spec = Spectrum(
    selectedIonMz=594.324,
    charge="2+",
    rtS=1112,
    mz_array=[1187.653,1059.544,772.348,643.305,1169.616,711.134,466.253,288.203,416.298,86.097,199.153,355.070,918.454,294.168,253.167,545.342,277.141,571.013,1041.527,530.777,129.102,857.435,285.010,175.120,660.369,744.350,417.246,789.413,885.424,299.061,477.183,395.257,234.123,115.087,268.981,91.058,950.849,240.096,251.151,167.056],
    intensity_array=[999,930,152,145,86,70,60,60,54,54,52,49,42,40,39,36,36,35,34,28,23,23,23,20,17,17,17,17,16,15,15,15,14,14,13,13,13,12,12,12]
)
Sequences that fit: {"LREEDELRK": 0.99}
Theoretical neutral mass: 1186.6306 Da
Precursor neutral mass: 1186.633 Da
Order not shown by the fragments: L1-R2
What each peak is:
immonium L/I 86.097
y1-H2O 129.102
b2-NH3 253.167
y3 416.298
y4 545.342
b5 643.305
y5 660.369
a6 744.350
b6 772.348
y6 789.413
a7 857.435
b7 885.424
y7 918.454
b8 1041.527

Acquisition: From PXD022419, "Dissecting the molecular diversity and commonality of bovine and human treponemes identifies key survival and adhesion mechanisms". Sample details: organism: Treponema phagedenis; material: cell pellet. Proteolysis: trypsin. Spectrometer: Q Exactive.